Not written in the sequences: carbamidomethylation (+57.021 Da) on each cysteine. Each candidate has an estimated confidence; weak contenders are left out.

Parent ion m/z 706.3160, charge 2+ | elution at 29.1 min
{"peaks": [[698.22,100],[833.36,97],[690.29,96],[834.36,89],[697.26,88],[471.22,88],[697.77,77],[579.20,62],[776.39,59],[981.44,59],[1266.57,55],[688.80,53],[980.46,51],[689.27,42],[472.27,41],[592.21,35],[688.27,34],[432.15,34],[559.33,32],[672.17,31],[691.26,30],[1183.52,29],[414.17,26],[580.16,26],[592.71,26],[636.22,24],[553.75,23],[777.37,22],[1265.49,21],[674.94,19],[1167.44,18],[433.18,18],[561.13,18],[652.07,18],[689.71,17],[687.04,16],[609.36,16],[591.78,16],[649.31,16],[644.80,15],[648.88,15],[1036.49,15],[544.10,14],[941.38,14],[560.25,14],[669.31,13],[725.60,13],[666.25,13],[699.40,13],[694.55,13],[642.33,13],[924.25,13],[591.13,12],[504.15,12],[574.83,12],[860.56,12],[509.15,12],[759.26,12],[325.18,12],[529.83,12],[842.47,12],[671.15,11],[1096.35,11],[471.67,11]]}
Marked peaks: 471.22 y4, 776.39 y7 +APH, 833.36 y8 +G, 980.46 y9 +F, 591.78 y11++ +SD, 648.88 y12++ +N, 432.15 b4, 579.20 b5 +F, 636.22 b6 +G, 941.38 b9 +APH, 1265.49 b12 +PQV, 414.17 b4-H2O, 561.13 b5-H2O, 689.27 b7-H2O, 924.25 b9-NH3, 697.26 precursor-H2O++, 580.16 b5 M+1, 777.37 y7 M+1
Candidate: DNSDFGAPHPQVQ (prob. 99%)
Modifications: none
Chemical formula: C60H86N18O22
Precursor mass error: +0.7 ppm
Cleavages seen: 7 of 12
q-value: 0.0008
Protein: Beta-crystallin B2 (Crybb2, P62696)
Residues: 173-185
Protein's organism: Mus musculus
Precursor neutral mass: 1410.617 Da
Specificity: one end was not made by the enzyme
Order not fixed by the main ion series: S3-D4, A7-H9, P10-V12

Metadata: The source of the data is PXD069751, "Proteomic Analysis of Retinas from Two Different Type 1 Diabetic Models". The origin of the sample is Mus musculus. Sample details: material: retina. Digest: trypsin. Instrument: Orbitrap Eclipse (fragmentation by CID). Fragments were measured at unit resolution, so match them within 0.5 m/z.